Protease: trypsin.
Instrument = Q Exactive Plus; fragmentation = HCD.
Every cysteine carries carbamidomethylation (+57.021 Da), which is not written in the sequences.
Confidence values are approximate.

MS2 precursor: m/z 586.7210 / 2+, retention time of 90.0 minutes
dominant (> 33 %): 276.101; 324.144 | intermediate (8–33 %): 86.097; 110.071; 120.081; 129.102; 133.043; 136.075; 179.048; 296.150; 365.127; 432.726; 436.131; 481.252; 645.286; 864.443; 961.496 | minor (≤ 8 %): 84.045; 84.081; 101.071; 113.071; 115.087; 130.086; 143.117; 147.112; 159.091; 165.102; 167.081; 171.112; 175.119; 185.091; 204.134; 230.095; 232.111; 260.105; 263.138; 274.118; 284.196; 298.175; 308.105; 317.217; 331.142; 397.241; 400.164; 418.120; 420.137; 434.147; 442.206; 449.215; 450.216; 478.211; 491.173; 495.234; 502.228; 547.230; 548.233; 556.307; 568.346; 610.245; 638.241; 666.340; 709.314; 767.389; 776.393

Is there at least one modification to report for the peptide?
No, there is none to report.

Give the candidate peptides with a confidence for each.
FCGLCVCPC
ID confidence: 99%

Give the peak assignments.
{"179.048": "y1", "276.101": "y2", "436.131": "y3", "308.105": "b2", "365.127": "b3", "478.211": "b4", "638.241": "b5", "418.120": "y3-H2O", "450.216": "a4", "610.245": "a5", "331.142": "int CGL", "420.137": "int CVC", "491.173": "int CGLC", "86.097": "imm. L/I", "120.081": "imm. F", "133.043": "imm. C(cam)"}

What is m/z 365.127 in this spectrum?
m/z 365.127 is assigned as b3, that is, the first 3 residues (FCG), charge 1+.